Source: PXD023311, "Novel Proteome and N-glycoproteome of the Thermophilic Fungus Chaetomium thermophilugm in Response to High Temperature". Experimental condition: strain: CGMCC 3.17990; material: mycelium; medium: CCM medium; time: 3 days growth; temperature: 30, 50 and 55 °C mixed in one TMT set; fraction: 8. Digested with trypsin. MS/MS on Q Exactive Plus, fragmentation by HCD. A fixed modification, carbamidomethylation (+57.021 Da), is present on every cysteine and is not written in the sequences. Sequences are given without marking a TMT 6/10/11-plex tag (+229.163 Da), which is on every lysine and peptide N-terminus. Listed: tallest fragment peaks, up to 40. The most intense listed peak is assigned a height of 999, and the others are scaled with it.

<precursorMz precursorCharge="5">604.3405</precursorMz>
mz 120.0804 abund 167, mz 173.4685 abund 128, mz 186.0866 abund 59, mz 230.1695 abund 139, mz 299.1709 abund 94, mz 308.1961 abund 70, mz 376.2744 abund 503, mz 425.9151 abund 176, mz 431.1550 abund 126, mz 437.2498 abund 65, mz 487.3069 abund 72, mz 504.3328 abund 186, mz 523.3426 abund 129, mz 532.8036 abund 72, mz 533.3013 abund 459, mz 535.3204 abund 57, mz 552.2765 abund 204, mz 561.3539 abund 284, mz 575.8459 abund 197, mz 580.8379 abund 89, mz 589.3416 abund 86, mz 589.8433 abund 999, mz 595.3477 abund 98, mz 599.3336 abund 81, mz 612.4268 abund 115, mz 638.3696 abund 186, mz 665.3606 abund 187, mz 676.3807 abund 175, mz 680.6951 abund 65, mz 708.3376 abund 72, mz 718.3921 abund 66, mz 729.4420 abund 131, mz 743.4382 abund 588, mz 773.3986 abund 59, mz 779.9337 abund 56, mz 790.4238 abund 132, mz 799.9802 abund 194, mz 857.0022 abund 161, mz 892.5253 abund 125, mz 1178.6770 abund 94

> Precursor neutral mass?
The value is 3016.666 Da, the product of (m/z − 1.00728) and 5.

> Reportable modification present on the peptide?
Yes, this peptide has deamidation on N18.

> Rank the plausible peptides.
FDTDKLPPILNALETTNN(deam)GQK [very strong]

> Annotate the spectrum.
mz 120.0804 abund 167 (imm(F)), mz 173.4685 abund 128 (none), mz 186.0866 abund 59 (internal NA), mz 230.1695 abund 139 (cleaved tag), mz 299.1709 abund 94 (internal LNA), mz 308.1961 abund 70 (internal LPP), mz 376.2744 abund 503 (y1), mz 425.9151 abund 176 (none), mz 431.1550 abund 126 (none), mz 437.2498 abund 65 (none), mz 487.3069 abund 72 (y2-NH3), mz 504.3328 abund 186 (y2), mz 523.3426 abund 129 (none), mz 532.8036 abund 72 (none), mz 533.3013 abund 459 (b5 2+), mz 535.3204 abund 57 (internal PPILN), mz 552.2765 abund 204 (y8-H2O 2+), mz 561.3539 abund 284 (y3), mz 575.8459 abund 197 (none), mz 580.8379 abund 89 (b6-H2O 2+), mz 589.3416 abund 86 (none), mz 589.8433 abund 999 (b6 2+), mz 595.3477 abund 98 (none), mz 599.3336 abund 81 (none), mz 612.4268 abund 115 (none), mz 638.3696 abund 186 (b7 2+), mz 665.3606 abund 187 (none), mz 676.3807 abund 175 (y4), mz 680.6951 abund 65 (none), mz 708.3376 abund 72 (b4), mz 718.3921 abund 66 (none), mz 729.4420 abund 131 (none), mz 743.4382 abund 588 (b9 2+), mz 773.3986 abund 59 (y5-NH3), mz 779.9337 abund 56 (none), mz 790.4238 abund 132 (y5), mz 799.9802 abund 194 (b10 2+), mz 857.0022 abund 161 (b11 2+), mz 892.5253 abund 125 (b12 2+), mz 1178.6770 abund 94 (b6)

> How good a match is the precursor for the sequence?
Theoretical m/z = 604.3411, thus error = -0.9 ppm.

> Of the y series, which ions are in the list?
y1, y2, y3, y4 and y5.

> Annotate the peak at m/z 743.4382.
m/z 743.4382 is b9 2+: the first 9 residues (FDTDKLPPI), charge 2+.